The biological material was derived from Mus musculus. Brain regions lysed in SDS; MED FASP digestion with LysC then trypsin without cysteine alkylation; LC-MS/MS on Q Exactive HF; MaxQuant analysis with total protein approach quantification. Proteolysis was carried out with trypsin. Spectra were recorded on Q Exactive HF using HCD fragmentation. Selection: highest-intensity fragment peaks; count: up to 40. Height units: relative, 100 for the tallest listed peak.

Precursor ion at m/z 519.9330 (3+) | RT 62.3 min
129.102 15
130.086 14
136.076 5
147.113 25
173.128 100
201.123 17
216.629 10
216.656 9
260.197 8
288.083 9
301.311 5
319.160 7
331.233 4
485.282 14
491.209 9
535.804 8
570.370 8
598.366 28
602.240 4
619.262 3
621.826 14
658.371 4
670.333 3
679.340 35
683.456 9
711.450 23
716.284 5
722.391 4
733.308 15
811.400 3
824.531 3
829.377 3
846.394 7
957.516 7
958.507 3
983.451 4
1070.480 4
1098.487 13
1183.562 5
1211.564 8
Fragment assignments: y1-H2O (129.102), y1-NH3 (130.086), imm(Y) (136.076), y1 (147.113), a2 (173.128), b2 (201.123), y2 (260.197), int. DGD (288.083), y3 (331.233), y9^2+ (535.804), y11^2+ (621.826), y12-H2O^2+ (670.333), y12^2+ (679.340), y8 (957.516)
Possible identities:
1. SLDGDLSGRYYALK (prob. 99%)
Mods: none
Chemical formula: C69H108N18O23
Theoretical neutral mass: 1556.7835 Da
Precursor mass error: -4.0 ppm
Backbone bonds with an ion: 7 of 13
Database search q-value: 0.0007
Source protein: Creatine kinase B-type (Ckb, Q04447)
Precursor neutral mass: 1556.777 Da
Peptide ends: one end was not made by the enzyme
Order not shown by the fragments: S1-L2, G4-D5, S7-Y11